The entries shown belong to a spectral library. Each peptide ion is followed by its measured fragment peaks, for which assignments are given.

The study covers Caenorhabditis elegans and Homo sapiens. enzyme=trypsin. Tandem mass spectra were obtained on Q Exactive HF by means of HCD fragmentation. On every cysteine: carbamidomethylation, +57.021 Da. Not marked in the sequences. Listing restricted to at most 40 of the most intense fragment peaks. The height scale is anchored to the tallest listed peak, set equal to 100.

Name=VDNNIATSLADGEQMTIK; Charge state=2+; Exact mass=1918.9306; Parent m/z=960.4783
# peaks
136.076 30;
138.055 28;
145.049 19;
147.113 39 <y1>;
175.119 25;
199.108 16;
200.140 18 <internal NI-CO>;
204.086 19;
213.033 33;
215.102 18 <b2>;
227.103 22;
228.134 17 <internal NI>;
229.094 36 <internal NN>;
230.076 17 <internal DN>;
244.166 21;
253.064 100;
329.146 19 <b3>;
342.178 18 <internal NNI>;
344.120 39 <internal DNN>;
361.244 18 <y3>;
398.167 22;
417.182 31;
426.160 26 <b4-NH3>;
443.189 60 <b4>;
457.205 20 <internal DNNI>;
492.282 21 <y4>;
511.247 28;
528.273 21 <a5>;
556.276 32 <b5>;
584.216 31;
585.221 55;
610.278 16 <b6-NH3>;
806.404 57 <y7>;
921.436 26 <y8>;
992.463 48 <y9>;
993.478 16;
1105.542 20 <y10>;
1192.582 42 <y11>;
1293.638 51 <y12>;
1364.664 82 <y13>
END
ID confidence: firm, 99%

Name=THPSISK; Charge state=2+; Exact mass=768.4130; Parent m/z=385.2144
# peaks
70.066 11 <P immonium>;
84.081 20 <K-NH3 immonium>;
86.097 24 <L/I immonium>;
108.056 4;
110.072 29 <H immonium>;
122.072 9;
129.102 26 <y1-H2O>;
130.087 15 <y1-NH3>;
147.113 21 <y1>;
150.067 7;
157.097 5 <internal PS-CO>;
166.062 30;
166.097 7;
167.082 8 <internal PS-H2O>;
167.094 54;
173.129 4 <internal SI-CO>;
175.119 4;
178.062 7;
185.092 38 <internal PS>;
193.109 8;
195.088 71;
201.123 6 <internal SI>;
204.077 11;
211.119 24 <a2>;
216.135 12 <y2-H2O>;
221.104 11 <b2-H2O>;
222.087 33;
234.145 41 <y2>;
235.119 4 <internal HP>;
239.114 100 <b2>;
270.187 4;
280.166 20 <internal PSI-H2O>;
298.176 15 <internal PSI>;
334.691 12 <y6++>;
347.228 13 <y3>;
367.198 10;
403.219 4;
434.263 14 <y4>;
513.301 8 <y5-H2O>;
531.314 57 <y5>
END
ID confidence: firm, 99%

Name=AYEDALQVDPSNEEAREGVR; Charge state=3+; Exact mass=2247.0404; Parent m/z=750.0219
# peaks
159.077 2 <internal DA-CO>;
175.119 5 <y1>;
187.071 3 <internal DA>;
207.113 22 <a2>;
230.113 3;
235.108 9 <b2>;
242.150 2 <internal LQ>;
245.077 6 <internal ED>;
258.108 2;
262.139 2;
293.113 3 <internal YE>;
298.105 2 <internal EDA-H2O>;
302.096 2;
316.114 4 <internal EDA>;
331.209 3 <y3>;
332.196 2;
372.237 2;
387.149 2;
403.235 2;
408.140 3 <internal YED>;
460.255 2 <y4>;
479.177 3 <b4>;
522.220 2 <a5>;
550.217 3 <b5>;
613.302 3 <y11-H2O++>;
613.795 6 <y11-NH3++>;
622.306 100 <y11++>;
675.387 3;
679.820 7 <y12++>;
686.427 3;
729.353 11 <y13++>;
784.379 3 <y14-H2O++>;
784.870 6 <y14-NH3++>;
793.383 13 <y14++>;
849.927 10 <y15++>;
885.443 7 <y16++>;
942.956 8 <y17++>;
998.473 2 <y18-H2O++>;
1007.480 7 <y18++>;
1243.602 2 <y11>
END
ID confidence: firm, 99%

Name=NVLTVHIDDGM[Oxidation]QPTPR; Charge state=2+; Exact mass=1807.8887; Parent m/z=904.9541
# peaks
159.091 10;
186.124 72 <a2>;
214.119 100 <b2>;
215.141 9 <internal LT>;
223.155 12 <internal HI-CO>;
237.135 10 <internal VH>;
251.150 11 <internal HI>;
255.145 9 <y2-NH3>;
272.172 15 <y2>;
296.197 9;
327.203 36 <b3>;
338.181 13 <internal TVH>;
356.194 8 <y3-NH3>;
410.240 52 <b4-H2O>;
428.251 26 <b4>;
451.268 8 <internal LTVH>;
470.273 15 <y4>;
509.309 23 <b5-H2O>;
609.797 26 <y11-CH4SO++>;
641.796 40 <y11++>;
664.378 18 <b6>;
738.391 26 <y7-CH4SO>;
766.395 11 <y14-CH4SO++>;
777.465 9 <b7>;
798.396 8 <y14++>;
802.387 21 <y7>;
853.421 16 <y8-CH4SO>;
872.954 23 <prec-CH4SO++>;
917.414 11 <y8>;
968.445 33 <y9-CH4SO>;
1032.442 29 <y9>;
1081.528 34 <y10-CH4SO>;
1145.526 30 <y10>;
1218.586 54 <y11-CH4SO>;
1282.585 35 <y11>;
1317.654 17 <y12-CH4SO>;
1381.658 10 <y12>;
1418.704 18 <y13-CH4SO>;
1419.685 8;
1482.708 11 <y13>
END
ID confidence: firm, 99%